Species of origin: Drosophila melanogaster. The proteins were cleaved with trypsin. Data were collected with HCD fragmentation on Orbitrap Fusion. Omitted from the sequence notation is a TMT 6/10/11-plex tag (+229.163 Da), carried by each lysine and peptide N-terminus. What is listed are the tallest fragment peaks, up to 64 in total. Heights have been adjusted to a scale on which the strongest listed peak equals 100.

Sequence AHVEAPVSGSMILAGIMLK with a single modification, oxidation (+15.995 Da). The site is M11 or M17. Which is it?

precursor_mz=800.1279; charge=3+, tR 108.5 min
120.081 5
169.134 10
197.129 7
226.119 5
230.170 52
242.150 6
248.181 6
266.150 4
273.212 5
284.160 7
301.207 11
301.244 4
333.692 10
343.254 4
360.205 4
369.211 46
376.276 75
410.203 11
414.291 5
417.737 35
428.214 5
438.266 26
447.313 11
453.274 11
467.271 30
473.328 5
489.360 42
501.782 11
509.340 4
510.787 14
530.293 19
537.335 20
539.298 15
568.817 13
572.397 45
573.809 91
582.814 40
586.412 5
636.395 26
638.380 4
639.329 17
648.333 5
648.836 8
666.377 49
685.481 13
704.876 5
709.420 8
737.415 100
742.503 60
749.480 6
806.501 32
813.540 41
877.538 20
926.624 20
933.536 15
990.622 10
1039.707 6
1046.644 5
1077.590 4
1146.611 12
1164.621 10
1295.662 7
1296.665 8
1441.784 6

The site turns out to be M17: AHVEAPVSGSMILAGIM(ox)LK. When tested against y3 at 636.395, y5 at 806.501 and y6 at 877.538, the placement at M17 holds and the placement at M11 does not.

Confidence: almost certain
Labelled peaks:
376.28 y1
489.36 y2
636.40 y3
749.48 y4
806.50 y5
877.54 y6
990.62 y7
301.21 b1
438.27 b2
537.34 b3
666.38 b4
333.69 b4^2+
737.42 b5
369.21 b5^2+
417.74 b6^2+
933.54 b7
467.27 b7^2+
510.79 b8^2+
1077.59 b9
539.30 b9^2+
1164.62 b10
582.81 b10^2+
1295.66 b11
648.33 b11^2+
704.88 b12^2+
572.40 y3-CH4SO
685.48 y4-CH4SO
742.50 y5-CH4SO
813.54 y6-CH4SO
926.62 y7-CH4SO
1039.71 y8-CH4SO
360.21 b5-H2O^2+
501.78 b8-H2O^2+
530.29 b9-H2O^2+
1146.61 b10-H2O
573.81 b10-H2O^2+
639.33 b11-H2O^2+
273.21 a1
509.34 a3
638.38 a4
709.42 a5
169.13 PV-CO internal
197.13 PV internal
242.15 LAG internal
266.15 PVS-H2O internal
284.16 PVS internal
428.21 PVSGS internal
230.17 tag ion
648.84 b11^2+ isotope
1296.67 b11 isotope